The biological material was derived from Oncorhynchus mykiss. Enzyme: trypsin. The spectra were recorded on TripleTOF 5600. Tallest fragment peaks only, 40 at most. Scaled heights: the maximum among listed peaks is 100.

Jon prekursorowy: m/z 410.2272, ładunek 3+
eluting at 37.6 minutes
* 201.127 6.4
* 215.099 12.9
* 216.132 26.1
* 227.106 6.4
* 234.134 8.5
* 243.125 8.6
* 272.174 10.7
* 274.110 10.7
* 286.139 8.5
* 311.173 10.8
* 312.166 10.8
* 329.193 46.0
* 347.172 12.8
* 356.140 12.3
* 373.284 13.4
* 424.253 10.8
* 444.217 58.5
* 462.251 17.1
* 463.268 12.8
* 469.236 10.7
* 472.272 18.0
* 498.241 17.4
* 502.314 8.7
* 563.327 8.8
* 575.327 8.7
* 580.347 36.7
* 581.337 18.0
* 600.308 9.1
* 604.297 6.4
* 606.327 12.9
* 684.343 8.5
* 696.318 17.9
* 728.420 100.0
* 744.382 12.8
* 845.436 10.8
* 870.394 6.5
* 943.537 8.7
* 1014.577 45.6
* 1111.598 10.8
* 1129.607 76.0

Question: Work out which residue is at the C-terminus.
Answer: Lysine, K.

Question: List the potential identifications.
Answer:
- VDASKPEELLK [90%]

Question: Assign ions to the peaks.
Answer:
b2 215.099
int SK 216.132
b3 286.139
y3 373.284
y8-18^2 463.268
y8^2 472.272
y4 502.314
y6 728.420
y8 943.537
y9 1014.577
y10-18 1111.598
y10 1129.607

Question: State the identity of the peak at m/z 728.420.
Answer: m/z 728.420, ion y6, the last 6 residues (PEELLK), charge 1+.